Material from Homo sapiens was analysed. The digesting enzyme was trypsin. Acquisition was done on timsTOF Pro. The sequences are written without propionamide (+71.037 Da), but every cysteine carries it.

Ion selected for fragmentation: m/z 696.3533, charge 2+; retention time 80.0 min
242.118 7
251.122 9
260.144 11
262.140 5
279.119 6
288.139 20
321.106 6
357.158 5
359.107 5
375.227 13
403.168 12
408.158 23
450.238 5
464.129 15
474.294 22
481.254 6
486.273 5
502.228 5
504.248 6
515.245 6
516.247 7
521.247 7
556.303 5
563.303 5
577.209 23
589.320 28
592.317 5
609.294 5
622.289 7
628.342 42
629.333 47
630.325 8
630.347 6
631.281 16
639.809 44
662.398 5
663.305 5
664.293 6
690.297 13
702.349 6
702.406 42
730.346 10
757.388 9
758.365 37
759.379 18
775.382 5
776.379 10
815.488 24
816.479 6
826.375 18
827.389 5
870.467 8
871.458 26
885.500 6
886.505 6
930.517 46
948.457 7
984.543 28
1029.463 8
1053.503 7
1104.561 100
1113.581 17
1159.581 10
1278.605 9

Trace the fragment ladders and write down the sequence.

Charge 2+ and m/z 696.3533 put the neutral mass of the precursor at 1390.692 Da.

We read the y series from the C-terminus, starting from water plus a proton (19.018):
y2 262.140: +243.122 = a mass that would fit D + K, or R + S
y3 375.227: +113.087 = L/I
y4 474.294: +99.067 = V
y5 589.320: +115.026 = D
y6 702.406: +113.086 = L/I
y7 815.488: +113.082 = L/I
y8 930.517: +115.029 = D
y9 1104.561: +174.044 = C(+71.04)
y10 1278.605: +174.044 = C(+71.04)
End of the y ladder to MH+: 113.09 = L/I

b ladder, starting at 1.007 for a proton, read from the N-terminus:
b2 288.139: +287.132 = a mass that would fit C(+71.04) + L/I, or M + R, or T + W
b4 577.209: +289.070 = a mass that would fit C(+71.04) + D
b5 690.297: +113.088 = L/I

From these steps alone: LCCDLLDVL{243.122}. Any L could be I.

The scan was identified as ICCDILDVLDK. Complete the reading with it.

The gap of 243.122 is DK, calculated 243.122.
Peptide mass: 1390.684 Da (calculated).

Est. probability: 0.99
Fragment annotation: a2 at 260.144; y2 at 262.140; b2 at 288.139; y3 at 375.227; internal-CDI at 403.168; internal-CCD at 464.129; y4 at 474.294; internal-CDIL at 516.247; b4 at 577.209; y5 at 589.320; y10(2+) at 639.809; b5 at 690.297; y6 at 702.406; y7 at 815.488; y8 at 930.517; y9 at 1104.561; y10 at 1278.605